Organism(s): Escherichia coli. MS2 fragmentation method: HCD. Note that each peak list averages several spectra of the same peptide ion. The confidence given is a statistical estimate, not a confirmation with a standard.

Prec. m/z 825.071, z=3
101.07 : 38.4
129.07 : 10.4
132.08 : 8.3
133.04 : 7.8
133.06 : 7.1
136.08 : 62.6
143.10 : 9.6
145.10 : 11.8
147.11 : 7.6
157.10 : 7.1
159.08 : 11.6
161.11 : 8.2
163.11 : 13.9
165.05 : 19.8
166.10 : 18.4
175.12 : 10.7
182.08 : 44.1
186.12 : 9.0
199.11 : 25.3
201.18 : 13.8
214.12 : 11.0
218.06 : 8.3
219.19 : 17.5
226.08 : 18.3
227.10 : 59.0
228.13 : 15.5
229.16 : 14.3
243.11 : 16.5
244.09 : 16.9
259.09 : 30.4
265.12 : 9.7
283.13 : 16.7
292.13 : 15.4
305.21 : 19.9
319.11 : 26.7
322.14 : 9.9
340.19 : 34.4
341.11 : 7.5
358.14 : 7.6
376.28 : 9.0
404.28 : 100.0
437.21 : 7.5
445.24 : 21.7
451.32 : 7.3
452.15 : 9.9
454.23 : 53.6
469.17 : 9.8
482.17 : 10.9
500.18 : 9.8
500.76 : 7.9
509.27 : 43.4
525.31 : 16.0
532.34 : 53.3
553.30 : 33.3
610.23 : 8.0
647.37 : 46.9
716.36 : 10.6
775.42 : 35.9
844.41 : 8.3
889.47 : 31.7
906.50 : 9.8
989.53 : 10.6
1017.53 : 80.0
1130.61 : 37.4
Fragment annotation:
* 404.28 = b1
* 1017.53 = b6
* 136.08 = imm Y
* 227.10 = int PE
* 454.23 = int PELN
* 532.34 = b2
* 647.37 = b3
* 182.08 = y1
* 101.07 = imm Q
* 1130.61 = b7
* 775.42 = b4
* 340.19 = int IPE
* 553.30 = int PELNV
* 889.47 = b5
* 319.11 = int C[+57.0215]GT
* 199.11 = int PE-CO
* 305.21 = tag ion
* 244.09 = int QD
* 283.13 = y2
* 243.11 = int QN
* 228.13 = int LN
* 292.13 = int YQ
* 159.08 = int GT
* 214.12 = int NV
* 482.17 = y4-H2O
* 989.53 = a6
* 716.36 = int PELNVY
* 322.14 = y3-H2O
* 500.18 = y4
* 265.12 = y2-H2O
* 186.12 = int NV-CO
* 376.28 = a1
* 218.06 = int C[+57.0215]G
* 610.23 = y5-H2O
* 133.04 = imm C(cam)
* 358.14 = int DQN
Leading candidate: [+304.2054]-VQDQNQIPELNVYQC[+57.0215]GTY [99%]
PTMs: an iTRAQ 8-plex tag on the N-terminus and carbamidomethylation on C15 | Formula: C100[13C]7H165N28[15N]O36S | Theoretical neutral mass: 2472.1898 Da | Matched intensity: 73% | Bond coverage: 10 of 17 | Residues whose order the peaks leave open: P8-Q14, C15-G16